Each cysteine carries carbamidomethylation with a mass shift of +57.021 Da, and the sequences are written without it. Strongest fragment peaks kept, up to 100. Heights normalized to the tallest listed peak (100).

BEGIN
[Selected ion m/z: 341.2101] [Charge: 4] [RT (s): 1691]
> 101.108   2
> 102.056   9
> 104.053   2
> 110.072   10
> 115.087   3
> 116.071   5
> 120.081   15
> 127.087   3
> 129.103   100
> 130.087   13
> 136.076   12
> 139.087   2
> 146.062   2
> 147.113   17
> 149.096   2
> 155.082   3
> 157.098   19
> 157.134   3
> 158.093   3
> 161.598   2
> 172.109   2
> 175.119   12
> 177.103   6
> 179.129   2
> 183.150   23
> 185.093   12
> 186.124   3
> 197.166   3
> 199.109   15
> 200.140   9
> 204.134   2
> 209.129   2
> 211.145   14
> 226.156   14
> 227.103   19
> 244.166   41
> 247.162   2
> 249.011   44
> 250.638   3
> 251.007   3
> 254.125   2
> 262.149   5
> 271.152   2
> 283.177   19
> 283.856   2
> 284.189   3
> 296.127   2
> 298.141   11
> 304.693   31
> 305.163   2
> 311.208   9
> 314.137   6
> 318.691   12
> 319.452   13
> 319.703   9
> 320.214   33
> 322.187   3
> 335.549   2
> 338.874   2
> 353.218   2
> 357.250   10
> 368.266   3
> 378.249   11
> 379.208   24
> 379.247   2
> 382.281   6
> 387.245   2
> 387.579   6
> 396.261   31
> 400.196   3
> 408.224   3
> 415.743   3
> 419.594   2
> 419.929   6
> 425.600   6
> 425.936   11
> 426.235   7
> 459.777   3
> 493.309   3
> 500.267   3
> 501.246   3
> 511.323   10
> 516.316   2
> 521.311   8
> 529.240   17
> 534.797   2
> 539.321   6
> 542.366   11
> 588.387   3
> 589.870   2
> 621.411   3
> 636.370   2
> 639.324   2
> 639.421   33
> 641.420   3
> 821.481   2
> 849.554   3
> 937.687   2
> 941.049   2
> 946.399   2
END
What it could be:
1. SPEAKPLPGKLPK	99%
Bond coverage: 9 of 12 | Organism: Homo sapiens | Observed mass: 1360.811 Da | Stretches of unproven order: A4-K5, P6-L7, G9-K10
Assigned peaks: 147.113 (y1 +K), 244.166 (y2 +P), 357.250 (y3 +L), 179.129 (y3^2), 542.366 (y5 +GK), 639.421 (y6 +P), 320.214 (y6^2), 849.554 (y8 +PL), 283.856 (y8^3), 425.600 (y12^3), 319.452 (y12^4), 185.093 (b2 +SP), 314.137 (b3 +E), 129.103 (y1-18), 130.087 (y1-17), 226.156 (y2-18), 296.127 (b3-18), 157.098 (a2), 283.177 (internal PGK), 298.141 (internal PEA), 396.261 (internal LPGK), 426.235 (internal PEAK), 636.370 (internal PEAKPL), 101.108 (imm(K)), 102.056 (imm(E)), 319.703 (y12^4 iso1)

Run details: Material from Homo sapiens was analysed. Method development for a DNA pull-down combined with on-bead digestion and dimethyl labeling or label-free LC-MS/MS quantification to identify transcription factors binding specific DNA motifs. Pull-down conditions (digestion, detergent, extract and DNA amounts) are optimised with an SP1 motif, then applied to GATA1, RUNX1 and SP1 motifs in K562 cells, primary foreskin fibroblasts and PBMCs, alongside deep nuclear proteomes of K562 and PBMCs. Sample details: treatment: SP1 motif DNA; method: label-free; reduction/alkylation: DTT and iodoacetamide. Protein digestion was performed with trypsin. The technique used to fragment the peptides was HCD.